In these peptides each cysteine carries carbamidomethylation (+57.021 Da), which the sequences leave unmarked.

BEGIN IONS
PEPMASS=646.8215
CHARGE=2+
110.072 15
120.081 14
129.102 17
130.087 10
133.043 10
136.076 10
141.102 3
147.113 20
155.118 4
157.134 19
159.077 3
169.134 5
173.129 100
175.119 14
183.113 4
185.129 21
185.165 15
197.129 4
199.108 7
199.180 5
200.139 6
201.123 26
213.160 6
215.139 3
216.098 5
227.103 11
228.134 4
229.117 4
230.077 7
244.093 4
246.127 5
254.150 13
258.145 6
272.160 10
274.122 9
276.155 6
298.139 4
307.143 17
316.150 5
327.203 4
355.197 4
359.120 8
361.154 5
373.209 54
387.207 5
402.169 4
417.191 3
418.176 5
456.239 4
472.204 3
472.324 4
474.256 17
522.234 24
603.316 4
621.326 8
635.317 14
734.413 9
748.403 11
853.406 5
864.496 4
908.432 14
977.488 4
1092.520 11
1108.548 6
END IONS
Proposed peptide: SLDNELFTPEK (prob. 0.99)
Modified residues: none | Elemental formula: C57H89N13O21 | Error: -0.9 ppm | Explained intensity: 54% | Bond coverage: 8 of 10 | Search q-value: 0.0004 | Source protein: SFRICE_007118 (SFRICE_007118, A0A2H1VBT3) | Protein's organism: Spodoptera frugiperda | Neutral mass: 1291.628 Da | Residues whose order the peaks leave open: S1-L2, N4-E5
Assignments: 120.081 is F immonium; 129.102 is y1-H2O; 130.087 is y1-NH3; 147.113 is y1; 173.129 is a2; 183.113 is b2-H2O; 199.108 is int TP; 201.123 is b2; 216.098 is int NE-CO; 227.103 is int PE; 229.117 is int LD; 230.077 is int DN; 244.093 is int NE; 258.145 is y2-H2O; 276.155 is y2; 298.139 is b3-H2O; 316.150 is b3; 355.197 is y3-H2O; 359.120 is int DNE; 373.209 is y3; 472.204 is int LDNE; 474.256 is y4; 621.326 is y5; 734.413 is y6; 977.488 is y8; 1092.520 is y9

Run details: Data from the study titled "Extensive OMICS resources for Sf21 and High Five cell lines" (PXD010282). Species listed for the study: Spodoptera frugiperda and Trichoplusia ni. Experimental condition: strain: Sf21; material: cells; extract: tryptic peptides, high pH reversed-phase prefractionated; method: MaxQuant Andromeda peak list, HCD FTMS. The peptides result from digestion with trypsin. Fragments with a clear isotope pattern were recalculated as singly charged ions.